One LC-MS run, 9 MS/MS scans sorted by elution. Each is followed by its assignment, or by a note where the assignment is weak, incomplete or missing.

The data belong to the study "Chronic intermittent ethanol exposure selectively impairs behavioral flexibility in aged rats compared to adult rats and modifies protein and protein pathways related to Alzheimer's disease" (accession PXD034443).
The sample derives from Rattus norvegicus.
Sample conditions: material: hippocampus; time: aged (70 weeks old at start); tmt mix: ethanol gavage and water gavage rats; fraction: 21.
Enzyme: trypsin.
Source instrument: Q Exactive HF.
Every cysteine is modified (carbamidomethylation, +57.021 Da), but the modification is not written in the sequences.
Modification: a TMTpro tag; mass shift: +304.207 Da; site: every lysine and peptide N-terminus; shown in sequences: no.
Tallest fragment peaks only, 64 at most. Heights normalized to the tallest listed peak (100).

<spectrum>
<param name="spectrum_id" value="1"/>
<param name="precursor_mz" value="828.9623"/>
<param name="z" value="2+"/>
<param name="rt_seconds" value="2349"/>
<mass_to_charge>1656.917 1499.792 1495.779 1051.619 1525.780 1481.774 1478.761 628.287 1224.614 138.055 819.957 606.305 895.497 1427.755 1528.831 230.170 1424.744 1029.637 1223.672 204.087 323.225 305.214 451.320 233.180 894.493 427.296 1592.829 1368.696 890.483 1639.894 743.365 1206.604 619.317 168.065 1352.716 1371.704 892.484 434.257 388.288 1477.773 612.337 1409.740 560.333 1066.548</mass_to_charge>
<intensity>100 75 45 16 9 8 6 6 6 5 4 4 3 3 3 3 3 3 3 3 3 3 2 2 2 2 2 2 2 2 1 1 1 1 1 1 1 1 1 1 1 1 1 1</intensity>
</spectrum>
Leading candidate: unidentified

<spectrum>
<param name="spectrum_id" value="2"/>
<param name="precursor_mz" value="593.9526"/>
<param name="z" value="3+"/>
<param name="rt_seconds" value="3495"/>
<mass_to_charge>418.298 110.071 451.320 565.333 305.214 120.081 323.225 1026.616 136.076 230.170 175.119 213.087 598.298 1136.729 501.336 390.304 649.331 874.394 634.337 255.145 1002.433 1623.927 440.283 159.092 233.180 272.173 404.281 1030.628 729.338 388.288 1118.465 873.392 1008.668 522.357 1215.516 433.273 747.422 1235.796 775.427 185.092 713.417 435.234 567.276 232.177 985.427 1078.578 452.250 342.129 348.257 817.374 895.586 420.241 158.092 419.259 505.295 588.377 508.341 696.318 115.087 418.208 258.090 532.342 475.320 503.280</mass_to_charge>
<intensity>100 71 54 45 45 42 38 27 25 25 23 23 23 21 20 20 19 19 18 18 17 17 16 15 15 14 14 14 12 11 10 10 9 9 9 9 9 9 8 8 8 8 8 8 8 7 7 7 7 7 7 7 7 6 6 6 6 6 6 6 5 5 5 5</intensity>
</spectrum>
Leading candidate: LM[+15.9949]PDEGSMYYPR as its M+1 isotope
Estimated confidence: confident, 99%
Peak identities: 418.30 b1, 565.33 b2, 305.21 cleaved tag, 136.08 immonium Y, 175.12 y1, 598.30 y4, 501.34 b2-CH4SO, 390.30 a1, 874.39 y7 M+1, 255.15 y2-NH3, 1002.43 y8, 272.17 y2, 729.34 y5, 873.39 y7, 713.42 b4-CH4SO, 435.23 y3, 342.13 int PDE, 158.09 y1-NH3, 418.21 y3-NH3

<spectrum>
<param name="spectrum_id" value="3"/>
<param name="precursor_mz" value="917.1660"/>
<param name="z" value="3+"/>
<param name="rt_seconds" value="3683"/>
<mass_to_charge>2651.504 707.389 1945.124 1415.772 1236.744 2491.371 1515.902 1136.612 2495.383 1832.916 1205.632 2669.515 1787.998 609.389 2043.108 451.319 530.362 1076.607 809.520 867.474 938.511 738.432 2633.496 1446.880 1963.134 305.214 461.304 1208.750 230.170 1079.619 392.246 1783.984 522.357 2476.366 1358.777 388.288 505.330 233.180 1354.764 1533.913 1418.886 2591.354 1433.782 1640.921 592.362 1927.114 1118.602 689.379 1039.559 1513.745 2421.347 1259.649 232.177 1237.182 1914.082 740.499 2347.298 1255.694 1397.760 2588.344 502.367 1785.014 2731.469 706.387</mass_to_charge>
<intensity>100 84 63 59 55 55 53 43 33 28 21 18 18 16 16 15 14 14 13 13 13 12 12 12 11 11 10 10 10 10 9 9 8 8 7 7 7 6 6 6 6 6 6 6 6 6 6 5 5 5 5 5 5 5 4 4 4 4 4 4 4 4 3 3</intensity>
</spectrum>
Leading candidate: SLSDPKPLS[+79.9663]PTAEESAK
Estimated confidence: confident, 99%
Peak identities: 707.39 b4, 1945.12 y13-H3PO4, 1415.77 y11-H3PO4, 1236.74 b6, 1515.90 b9-H3PO4, 1136.61 y8, 1205.63 y9-H3PO4, 609.39 y3, 2043.11 y13, 451.32 y1, 530.36 int PK, 867.47 y5, 938.51 y6, 738.43 y4, 1446.88 b8, 305.21 cleaved tag, 1208.75 a6, 392.25 b1, 522.36 y2, 505.33 b2, 1418.89 a8, 592.36 b3, 1118.60 y8-H2O, 689.38 b4-H2O, 1039.56 y7, 1513.75 y11, 1914.08 b13-H3PO4, 740.50 int PKPL, 502.37 int PK-CO

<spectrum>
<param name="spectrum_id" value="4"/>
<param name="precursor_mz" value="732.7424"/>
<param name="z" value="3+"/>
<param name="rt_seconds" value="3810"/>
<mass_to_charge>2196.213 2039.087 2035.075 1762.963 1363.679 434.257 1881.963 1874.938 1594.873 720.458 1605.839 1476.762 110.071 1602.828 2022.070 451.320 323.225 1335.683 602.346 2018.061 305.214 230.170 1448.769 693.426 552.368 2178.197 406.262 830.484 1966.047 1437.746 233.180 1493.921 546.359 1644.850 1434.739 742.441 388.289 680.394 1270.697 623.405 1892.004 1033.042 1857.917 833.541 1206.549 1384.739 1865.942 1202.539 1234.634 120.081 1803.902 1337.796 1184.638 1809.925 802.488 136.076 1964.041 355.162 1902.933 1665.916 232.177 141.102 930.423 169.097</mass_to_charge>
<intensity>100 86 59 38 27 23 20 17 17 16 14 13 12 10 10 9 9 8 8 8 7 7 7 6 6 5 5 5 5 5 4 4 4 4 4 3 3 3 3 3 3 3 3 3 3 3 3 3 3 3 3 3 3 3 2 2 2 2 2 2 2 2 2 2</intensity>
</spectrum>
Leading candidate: EPAPLNGSAAELPATK and a sodium ion in place of a proton (+21.982 Da), position not fixed by the fragments
Estimated confidence: probable, 90%
Peak identities: 2196.21 p, 1762.96 y15, 1363.68 b11, 434.26 b1, 1594.87 y13, 720.46 y4, 1476.76 b12, 451.32 y1, 1335.68 a11, 602.35 b3, 305.21 cleaved tag, 1448.77 a12, 552.37 y2, 406.26 a1, 1644.85 b14, 1270.70 y10, 623.41 y3, 833.54 y5, 1384.74 y11, 1665.92 y14

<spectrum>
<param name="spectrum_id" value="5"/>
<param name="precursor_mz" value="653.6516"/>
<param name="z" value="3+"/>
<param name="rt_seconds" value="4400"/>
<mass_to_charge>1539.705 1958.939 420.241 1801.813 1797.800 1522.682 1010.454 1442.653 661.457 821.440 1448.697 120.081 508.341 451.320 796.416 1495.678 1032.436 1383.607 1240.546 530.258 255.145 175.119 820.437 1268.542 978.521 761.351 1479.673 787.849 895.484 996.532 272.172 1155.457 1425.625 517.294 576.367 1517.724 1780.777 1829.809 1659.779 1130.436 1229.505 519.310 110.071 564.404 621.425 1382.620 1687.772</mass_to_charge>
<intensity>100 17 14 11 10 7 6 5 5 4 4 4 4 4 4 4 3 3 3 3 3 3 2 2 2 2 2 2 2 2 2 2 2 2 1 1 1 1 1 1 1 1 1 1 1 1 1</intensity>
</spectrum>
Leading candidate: DPPVVDCTCFGLPR with a sodium ion in place of a proton (+21.982 Da); the site is not settled
Estimated confidence: possible, 40%
Peak identities: 1539.71 y13, 1958.94 p, 420.24 b1, 1522.68 y13-NH3, 1010.45 y8, 1442.65 y12, 120.08 immonium F, 530.26 int PPVVD[+21.9819], 255.15 y2-NH3, 175.12 y1, 761.35 y13-H2O^2, 272.17 y2, 1425.63 y12-NH3, 517.29 b2, 1659.78 a12, 1130.44 y9-NH3, 1229.51 y10-NH3, 1687.77 b12

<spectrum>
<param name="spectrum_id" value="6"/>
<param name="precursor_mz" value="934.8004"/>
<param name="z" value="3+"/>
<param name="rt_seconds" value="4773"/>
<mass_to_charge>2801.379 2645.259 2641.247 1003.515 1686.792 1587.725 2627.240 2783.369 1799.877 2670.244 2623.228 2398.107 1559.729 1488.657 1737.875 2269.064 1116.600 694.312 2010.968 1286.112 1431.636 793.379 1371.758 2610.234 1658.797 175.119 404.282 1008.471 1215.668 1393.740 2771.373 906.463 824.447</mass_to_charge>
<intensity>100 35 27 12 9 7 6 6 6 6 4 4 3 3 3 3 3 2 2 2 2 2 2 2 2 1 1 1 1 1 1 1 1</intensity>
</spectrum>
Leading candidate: VECVGSEGASEGVVLPLVSSNSGSR and a sodium ion in place of a proton (+21.982 Da), position not fixed by the fragments
Estimated confidence: probable, 90%
Peak identities: 1003.52 y10, 1686.79 b14, 1587.73 b13, 1799.88 b15, 1559.73 a13, 1488.66 b12, 1737.88 y18, 1116.60 y11, 694.31 y7, 2010.97 y21, 1431.64 b11, 793.38 y8, 1371.76 y14, 1658.80 a14, 175.12 y1, 404.28 b1, 1215.67 y12, 906.46 y9

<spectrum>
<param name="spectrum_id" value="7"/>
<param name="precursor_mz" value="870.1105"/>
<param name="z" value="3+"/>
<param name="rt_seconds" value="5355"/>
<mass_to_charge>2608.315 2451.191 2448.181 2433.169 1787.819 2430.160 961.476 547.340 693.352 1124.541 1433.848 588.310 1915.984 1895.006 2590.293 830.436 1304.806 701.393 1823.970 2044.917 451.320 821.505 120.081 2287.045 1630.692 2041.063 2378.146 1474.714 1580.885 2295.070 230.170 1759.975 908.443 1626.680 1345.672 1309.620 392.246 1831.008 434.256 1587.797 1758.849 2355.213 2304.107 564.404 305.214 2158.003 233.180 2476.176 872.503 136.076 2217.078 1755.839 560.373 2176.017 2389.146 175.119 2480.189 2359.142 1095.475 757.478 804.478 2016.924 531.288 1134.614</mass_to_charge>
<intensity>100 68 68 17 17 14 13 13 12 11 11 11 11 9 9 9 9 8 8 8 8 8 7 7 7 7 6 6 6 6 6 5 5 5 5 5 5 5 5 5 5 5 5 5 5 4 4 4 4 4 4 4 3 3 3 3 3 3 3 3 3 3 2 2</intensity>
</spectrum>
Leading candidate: SWDTNLIECNLDQELK with a sodium ion in place of a proton (+21.982 Da) (unlocalised)
Estimated confidence: probable, 90%
Peak identities: 2608.32 p, 1787.82 b12, 693.35 b3, 1915.98 y13, 2044.92 b14, 451.32 y1, 821.51 y4, 1474.71 y9, 908.44 b5, 1345.67 y8, 392.25 b1, 1587.80 y10, 564.40 y2, 305.21 cleaved tag, 2158.00 b15, 2217.08 y15, 804.48 y4-NH3, 2016.92 a14, 1134.61 b7

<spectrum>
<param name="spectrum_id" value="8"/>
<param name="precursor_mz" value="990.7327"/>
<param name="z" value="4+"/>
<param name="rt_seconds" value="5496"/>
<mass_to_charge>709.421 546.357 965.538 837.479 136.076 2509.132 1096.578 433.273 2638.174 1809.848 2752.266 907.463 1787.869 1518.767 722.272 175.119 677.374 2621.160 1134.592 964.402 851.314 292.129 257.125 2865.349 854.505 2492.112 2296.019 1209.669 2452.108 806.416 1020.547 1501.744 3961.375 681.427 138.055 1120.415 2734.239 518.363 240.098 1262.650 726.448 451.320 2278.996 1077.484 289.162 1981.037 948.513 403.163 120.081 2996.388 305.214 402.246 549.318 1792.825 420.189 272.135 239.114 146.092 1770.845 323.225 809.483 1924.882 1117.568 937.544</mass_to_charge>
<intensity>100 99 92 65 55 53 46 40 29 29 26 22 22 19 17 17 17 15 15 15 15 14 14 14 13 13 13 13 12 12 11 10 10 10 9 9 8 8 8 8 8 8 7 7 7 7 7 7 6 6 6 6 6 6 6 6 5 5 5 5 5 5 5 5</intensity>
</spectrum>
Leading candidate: QIYQQMLLEGGVNQEDGPDQQQNLTEQFLNR + a sodium ion in place of a proton (+21.982 Da) (site open)
Estimated confidence: probable, 90%
Peak identities: 709.42 b3, 546.36 b2, 965.54 b5, 837.48 b4, 136.08 immonium Y, 2509.13 y22, 1096.58 b6, 433.27 b1, 2638.17 y23, 1809.85 y15, 907.46 y7, 1518.77 y12, 175.12 y1, 677.37 y5, 2621.16 y23-NH3, 1134.59 y9, 292.13 int YQ, 257.13 int QQ, 2492.11 y22-NH3, 2296.02 y19, 1209.67 b7, 2452.11 y21, 806.42 y6, 1020.55 y8, 1501.74 y12-NH3, 681.43 a3, 2734.24 y24-NH3, 518.36 a2, 1262.65 y10, 2279.00 y19-NH3, 289.16 y2, 948.51 b5-NH3, 120.08 immonium F, 305.21 cleaved tag, 402.25 y3, 549.32 y4, 1792.83 y15-NH3, 420.19 int YQQ, 272.14 y2-NH3, 809.48 a4, 1924.88 y16, 1117.57 y9-NH3, 937.54 a5

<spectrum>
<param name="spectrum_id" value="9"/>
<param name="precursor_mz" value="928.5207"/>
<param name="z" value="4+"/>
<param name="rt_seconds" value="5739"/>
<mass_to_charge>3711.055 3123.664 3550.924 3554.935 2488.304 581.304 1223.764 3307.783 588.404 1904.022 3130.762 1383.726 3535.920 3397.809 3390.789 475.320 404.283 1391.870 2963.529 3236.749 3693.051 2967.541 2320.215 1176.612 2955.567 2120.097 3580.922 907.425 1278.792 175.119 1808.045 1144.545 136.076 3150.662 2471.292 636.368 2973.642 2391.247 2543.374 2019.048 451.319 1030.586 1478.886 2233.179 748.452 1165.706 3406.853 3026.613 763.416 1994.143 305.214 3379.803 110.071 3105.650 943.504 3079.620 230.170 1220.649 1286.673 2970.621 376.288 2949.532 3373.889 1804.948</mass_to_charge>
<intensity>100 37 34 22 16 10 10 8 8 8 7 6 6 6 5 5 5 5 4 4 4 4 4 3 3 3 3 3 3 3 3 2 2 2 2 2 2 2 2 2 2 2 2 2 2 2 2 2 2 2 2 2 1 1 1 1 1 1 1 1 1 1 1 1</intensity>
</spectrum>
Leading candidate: FRVALPAYPASLTDVSLVLSELRPNDSGVYR as its M+1 isotope
Estimated confidence: probable, 90%
Peak identities: 2488.30 y23, 581.30 y5, 1904.02 y17, 3535.92 b30, 2320.22 y21, 1176.61 y10, 2120.10 y19, 907.43 y8, 175.12 y1, 136.08 immonium Y, 2471.29 y23-NH3, 2391.25 y22, 2019.05 y18, 2233.18 y20, 305.21 cleaved tag, 943.50 y17-H2O^2, 1804.95 y16